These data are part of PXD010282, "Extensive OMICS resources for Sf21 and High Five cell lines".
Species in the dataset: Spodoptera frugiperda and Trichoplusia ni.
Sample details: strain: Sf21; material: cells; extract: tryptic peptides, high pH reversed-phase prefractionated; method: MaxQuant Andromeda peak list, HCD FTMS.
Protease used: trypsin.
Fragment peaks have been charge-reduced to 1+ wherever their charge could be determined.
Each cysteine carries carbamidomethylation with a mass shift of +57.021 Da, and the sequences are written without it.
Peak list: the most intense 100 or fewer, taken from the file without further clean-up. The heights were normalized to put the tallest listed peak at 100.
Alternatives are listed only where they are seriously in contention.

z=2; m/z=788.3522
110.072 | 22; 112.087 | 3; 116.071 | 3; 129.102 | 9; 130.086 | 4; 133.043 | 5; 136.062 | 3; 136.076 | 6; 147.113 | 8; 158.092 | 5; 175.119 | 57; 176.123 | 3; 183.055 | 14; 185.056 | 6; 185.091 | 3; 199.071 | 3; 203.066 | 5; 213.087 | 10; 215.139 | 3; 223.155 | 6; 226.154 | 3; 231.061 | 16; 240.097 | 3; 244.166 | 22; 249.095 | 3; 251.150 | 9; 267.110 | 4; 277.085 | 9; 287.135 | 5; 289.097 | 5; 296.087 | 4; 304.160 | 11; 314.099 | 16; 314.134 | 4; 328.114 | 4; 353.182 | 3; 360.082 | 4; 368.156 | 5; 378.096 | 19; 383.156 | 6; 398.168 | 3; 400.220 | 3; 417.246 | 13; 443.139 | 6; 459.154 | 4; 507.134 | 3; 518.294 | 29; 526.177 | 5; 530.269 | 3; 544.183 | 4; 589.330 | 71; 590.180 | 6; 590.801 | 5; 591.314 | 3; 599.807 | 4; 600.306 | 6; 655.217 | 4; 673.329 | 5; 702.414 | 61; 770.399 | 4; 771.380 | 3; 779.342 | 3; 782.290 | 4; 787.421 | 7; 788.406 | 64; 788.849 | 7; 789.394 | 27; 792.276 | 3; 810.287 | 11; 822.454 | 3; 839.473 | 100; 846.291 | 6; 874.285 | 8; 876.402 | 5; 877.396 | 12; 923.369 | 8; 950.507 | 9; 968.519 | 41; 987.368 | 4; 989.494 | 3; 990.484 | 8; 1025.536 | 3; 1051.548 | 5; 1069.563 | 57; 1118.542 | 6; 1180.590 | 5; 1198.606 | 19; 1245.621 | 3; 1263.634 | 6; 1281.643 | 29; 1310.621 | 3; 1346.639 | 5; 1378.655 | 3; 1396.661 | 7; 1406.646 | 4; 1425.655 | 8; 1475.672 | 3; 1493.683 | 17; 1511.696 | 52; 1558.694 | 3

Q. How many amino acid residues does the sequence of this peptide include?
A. 13 residues.

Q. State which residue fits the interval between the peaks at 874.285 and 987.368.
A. The step is 113.083; leucine or isoleucine (L/I) has residue mass 113.084 and matches it.

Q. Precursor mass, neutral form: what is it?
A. 1574.690 Da, calculated as (m/z − 1.00728) × 2.

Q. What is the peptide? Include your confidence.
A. DDM[Oxidation]ETEHLATLER
Conf.: 99%
Alternatives: nothing close

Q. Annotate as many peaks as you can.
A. immonium H 110.072; immonium R-NH3 112.087; y1-NH3 158.092; y1 175.119; y1 iso1 176.123; a2 203.066; int(TL) 215.139; int(HL-CO) 223.155; b2 231.061; int(HL) 251.150; int(EH) 267.110; int(M[Oxidation]E) 277.085; y2-NH3 287.135; y2 304.160; b3-CH4SO 314.099; b3-H2O 360.082; int(TEH) 368.156; b3 378.096; y3-NH3 400.220; y3 417.246; b4-CH4SO 443.139; b4 507.134; y4 518.294; y5 589.330; b5-H2O 590.180; y10-H2O^2+ 590.801; y10^2+ 599.807; y11^2+ 673.329; y6 702.414; parent-H2O^2+ 779.342; b7-CH4SO 810.287; y7-NH3 822.454; y7 839.473; a7 846.291; b7 874.285; b8-CH4SO 923.369; y8-H2O 950.507; y8 968.519; b8 987.368; y9-H2O 1051.548; y9 1069.563; y10-H2O 1180.590; y10 1198.606; y11-CH4SO 1281.643

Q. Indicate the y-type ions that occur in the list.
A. y1, y2, y3, y4, y5, y6, y7, y8, y9, y10 and y11.

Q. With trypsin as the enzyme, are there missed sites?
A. Count: 0.